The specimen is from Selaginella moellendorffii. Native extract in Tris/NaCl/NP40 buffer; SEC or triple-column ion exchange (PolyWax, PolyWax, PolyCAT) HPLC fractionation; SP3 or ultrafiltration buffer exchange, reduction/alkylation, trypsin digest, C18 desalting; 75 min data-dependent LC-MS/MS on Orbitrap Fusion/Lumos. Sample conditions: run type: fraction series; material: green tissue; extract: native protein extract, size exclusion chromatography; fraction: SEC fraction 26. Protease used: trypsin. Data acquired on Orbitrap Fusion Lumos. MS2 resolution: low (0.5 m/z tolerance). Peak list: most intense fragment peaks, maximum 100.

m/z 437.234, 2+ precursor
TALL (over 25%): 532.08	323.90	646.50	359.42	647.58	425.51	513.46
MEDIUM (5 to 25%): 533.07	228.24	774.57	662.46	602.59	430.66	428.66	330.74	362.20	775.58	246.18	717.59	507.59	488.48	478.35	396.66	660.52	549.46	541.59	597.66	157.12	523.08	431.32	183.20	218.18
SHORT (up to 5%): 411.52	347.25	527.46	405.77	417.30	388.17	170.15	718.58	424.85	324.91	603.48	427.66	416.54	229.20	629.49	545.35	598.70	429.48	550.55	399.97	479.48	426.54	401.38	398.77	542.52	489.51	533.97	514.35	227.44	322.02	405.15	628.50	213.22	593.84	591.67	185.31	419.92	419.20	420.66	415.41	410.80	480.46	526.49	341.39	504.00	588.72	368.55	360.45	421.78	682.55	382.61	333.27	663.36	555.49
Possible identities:
  VGAPAMTAR [firm]
Mods: none; Molecular formula: C36H64N12O11S; Monoisotopic mass: 872.4538 Da; Cleavages seen: 7 of 8; Residues whose order the peaks leave open: A8-R9
Interpreted peaks:
| m/z | ion |
|---|---|
| 228.24 | b3 |
| 246.18 | y2 |
| 323.90 | y6^2 |
| 347.25 | y3 |
| 359.42 | y7^2 |
| 428.66 | p-H2O^2 |
| 478.35 | y4 |
| 479.48 | y4 iso1 |
| 527.46 | b6 |
| 549.46 | y5 |
| 550.55 | y5 iso1 |
| 629.49 | y6-NH3 |
| 646.50 | y6 |
| 647.58 | y6 iso1 |
| 717.59 | y7 |
| 718.58 | y7 iso1 |
| 774.57 | y8 |
| 775.58 | y8 iso1 |